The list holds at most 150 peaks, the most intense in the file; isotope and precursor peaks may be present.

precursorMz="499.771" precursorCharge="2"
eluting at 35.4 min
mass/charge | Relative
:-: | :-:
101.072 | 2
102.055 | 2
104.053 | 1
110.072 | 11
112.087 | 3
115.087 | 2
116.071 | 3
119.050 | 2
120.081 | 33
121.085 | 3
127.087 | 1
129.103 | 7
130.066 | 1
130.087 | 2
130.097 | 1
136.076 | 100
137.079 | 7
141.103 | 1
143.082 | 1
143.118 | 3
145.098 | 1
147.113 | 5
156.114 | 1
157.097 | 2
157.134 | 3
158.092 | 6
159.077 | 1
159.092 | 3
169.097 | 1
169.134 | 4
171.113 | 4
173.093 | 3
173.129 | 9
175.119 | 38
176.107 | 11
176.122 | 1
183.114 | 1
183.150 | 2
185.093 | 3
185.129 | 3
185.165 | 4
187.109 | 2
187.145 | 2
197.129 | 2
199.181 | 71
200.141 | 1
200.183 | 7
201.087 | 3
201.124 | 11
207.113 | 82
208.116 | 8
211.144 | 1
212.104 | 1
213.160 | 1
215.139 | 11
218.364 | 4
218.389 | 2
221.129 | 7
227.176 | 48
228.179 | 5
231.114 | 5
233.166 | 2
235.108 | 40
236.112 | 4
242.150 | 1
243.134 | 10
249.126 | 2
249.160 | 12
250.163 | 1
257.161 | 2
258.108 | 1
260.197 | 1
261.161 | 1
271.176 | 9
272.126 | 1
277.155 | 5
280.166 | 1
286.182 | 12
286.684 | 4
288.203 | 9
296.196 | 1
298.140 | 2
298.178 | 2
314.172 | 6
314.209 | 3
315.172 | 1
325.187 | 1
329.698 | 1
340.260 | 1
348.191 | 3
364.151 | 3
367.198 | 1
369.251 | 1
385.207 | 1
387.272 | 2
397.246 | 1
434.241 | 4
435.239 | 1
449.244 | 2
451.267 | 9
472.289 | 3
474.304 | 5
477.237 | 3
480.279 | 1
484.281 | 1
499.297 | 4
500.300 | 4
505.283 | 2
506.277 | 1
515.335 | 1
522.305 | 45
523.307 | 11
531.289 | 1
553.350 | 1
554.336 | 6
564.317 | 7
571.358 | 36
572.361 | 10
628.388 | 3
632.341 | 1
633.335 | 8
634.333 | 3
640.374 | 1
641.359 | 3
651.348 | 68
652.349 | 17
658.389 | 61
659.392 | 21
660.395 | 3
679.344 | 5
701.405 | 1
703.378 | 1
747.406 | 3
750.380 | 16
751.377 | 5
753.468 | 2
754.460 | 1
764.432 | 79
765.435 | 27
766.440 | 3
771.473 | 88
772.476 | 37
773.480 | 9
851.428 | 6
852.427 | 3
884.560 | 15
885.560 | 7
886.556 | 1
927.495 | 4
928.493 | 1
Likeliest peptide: AYLEAYLR
P(correct): 0.99
Modified residues: none; Formula: C47H71N11O13; Calculated mass: 997.5233 Da; Intensity explained: 47%; Bond coverage: 7 of 7; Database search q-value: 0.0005; Order not shown by the fragments: none
Fragment matches: Imm-E 102.055, Imm-R-NH3 112.087, Imm-Y 136.076, Imm-Y 13C 137.079, y1-NH3 158.092, internal EA-CO 173.093, y1 175.119, y1 13C 176.122, internal EA 201.087, a2 207.113, a2 13C 208.116, internal LE-CO 215.139, b2 235.108, b2 13C 236.112, internal LE 243.134, internal YL-CO 249.160, internal YL-CO 13C 250.163, y2-NH3 271.176, internal YL 277.155, y2 288.203, internal LEA 314.172, internal LEA 13C 315.172, b3 348.191, internal EAY 364.151, y3-NH3 434.241, a4 449.244, y3 451.267, b4 477.237, y4-NH3 505.283, y4 522.305, y4 13C 523.307, y5-H2O 633.335, y5-H2O 13C 634.333, y5 651.348, y5 13C 652.349, y6-NH3 747.406, y6 764.432, y6 13C 765.435, y6 13C2 766.440, y7 927.495, y7 13C 928.493

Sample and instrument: The sample was digested using trypsin. The peptides were measured on Q Exactive.